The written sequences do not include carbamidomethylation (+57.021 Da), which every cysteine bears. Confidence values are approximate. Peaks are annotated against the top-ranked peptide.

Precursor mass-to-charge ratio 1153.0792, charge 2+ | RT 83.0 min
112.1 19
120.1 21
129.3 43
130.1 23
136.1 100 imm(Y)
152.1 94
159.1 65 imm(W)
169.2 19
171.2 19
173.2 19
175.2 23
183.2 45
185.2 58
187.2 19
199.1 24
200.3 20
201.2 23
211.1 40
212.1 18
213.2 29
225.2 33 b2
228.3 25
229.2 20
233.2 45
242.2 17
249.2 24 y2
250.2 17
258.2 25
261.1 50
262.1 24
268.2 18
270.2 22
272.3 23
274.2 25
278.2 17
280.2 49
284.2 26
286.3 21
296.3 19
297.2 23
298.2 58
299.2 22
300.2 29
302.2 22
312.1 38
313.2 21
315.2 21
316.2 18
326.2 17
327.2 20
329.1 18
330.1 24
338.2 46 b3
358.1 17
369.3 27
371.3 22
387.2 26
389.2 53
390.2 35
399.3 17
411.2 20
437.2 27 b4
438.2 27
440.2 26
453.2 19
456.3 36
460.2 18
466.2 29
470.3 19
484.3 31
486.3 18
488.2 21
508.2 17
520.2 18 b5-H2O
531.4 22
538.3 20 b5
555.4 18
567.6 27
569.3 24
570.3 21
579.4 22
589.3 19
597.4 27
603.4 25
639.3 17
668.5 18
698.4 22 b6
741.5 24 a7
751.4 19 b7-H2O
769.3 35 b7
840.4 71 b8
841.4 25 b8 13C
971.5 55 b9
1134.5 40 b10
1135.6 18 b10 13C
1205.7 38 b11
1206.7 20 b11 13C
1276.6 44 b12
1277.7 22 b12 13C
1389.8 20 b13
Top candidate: SHLVTCAAMYAAIPLSWLATE
ID confidence: probable
PTMs: only the fixed ones | Chemical formula: C104H161N25O30S2 | Mass error: +6.8 ppm | Cleavages seen: 13 of 20 | Protein's organism: Escherichia coli | Stretches of unproven order: S1-H2, P14-A19, T20-E21

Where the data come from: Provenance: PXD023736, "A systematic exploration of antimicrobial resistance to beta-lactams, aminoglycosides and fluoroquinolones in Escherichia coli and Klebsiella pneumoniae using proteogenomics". The biological material was derived from Escherichia coli. Cleavage enzyme: trypsin. MS2 spectra: HCD, acquired on Orbitrap Fusion Lumos. Expect fragment mass errors of up to 0.5 m/z.